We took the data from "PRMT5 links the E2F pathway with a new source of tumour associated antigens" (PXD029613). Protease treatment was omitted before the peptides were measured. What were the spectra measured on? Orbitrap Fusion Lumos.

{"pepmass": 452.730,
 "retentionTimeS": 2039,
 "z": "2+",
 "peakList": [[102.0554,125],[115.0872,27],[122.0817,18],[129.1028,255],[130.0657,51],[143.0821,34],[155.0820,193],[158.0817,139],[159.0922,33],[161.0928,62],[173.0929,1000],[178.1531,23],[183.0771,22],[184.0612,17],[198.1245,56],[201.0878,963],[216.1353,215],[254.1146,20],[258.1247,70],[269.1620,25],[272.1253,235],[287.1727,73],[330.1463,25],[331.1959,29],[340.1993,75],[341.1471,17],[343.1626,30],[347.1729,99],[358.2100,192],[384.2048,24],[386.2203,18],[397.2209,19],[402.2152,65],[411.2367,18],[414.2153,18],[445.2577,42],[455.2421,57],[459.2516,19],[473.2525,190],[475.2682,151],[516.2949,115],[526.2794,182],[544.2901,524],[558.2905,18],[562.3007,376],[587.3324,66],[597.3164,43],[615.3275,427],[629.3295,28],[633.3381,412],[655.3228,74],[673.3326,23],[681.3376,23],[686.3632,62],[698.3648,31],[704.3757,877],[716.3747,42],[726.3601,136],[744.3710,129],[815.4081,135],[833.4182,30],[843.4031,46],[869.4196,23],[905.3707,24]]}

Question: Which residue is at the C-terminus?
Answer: Residue: alanine (A).

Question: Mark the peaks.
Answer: {"161.0928": "y(2) +AA", "347.1729": "y(3) +W", "475.2682": "y(4) +K", "562.3007": "y(5) +S", "633.3381": "y(6) +A", "704.3757": "y(7) +A", "833.4182": "y(8) +E", "201.0878": "b(2) +AE", "272.1253": "b(3) +A", "343.1626": "b(4) +A", "558.2905": "b(6) +SK", "744.3710": "b(7) +W", "815.4081": "b(8) +A", "143.0821": "y(2)-H2O", "544.2901": "y(5)-H2O", "615.3275": "y(6)-H2O", "686.3632": "y(7)-H2O", "183.0771": "b(2)-H2O", "254.1146": "b(3)-H2O", "726.3601": "b(7)-H2O", "173.0929": "a(2)", "716.3747": "a(7)", "198.1245": "internal-SK-H2O", "216.1353": "internal-SK", "258.1247": "internal-WA", "269.1620": "internal-ASK-H2O", "287.1727": "internal-ASK", "358.2100": "internal-AASK", "384.2048": "internal-SKW-H2O", "386.2203": "internal-KWA", "402.2152": "internal-SKW", "473.2525": "internal-ASKW", "102.0554": "imm. E", "159.0922": "imm. W"}

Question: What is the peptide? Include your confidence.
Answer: AEAASKWAA
Confidence: secure

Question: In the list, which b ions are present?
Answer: b2, b3, b4, b6, b7 and b8.

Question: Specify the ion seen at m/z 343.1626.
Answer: The ion observed at m/z 343.1626 is b(4). It represents the first 4 residues (AEAA), charge 1+.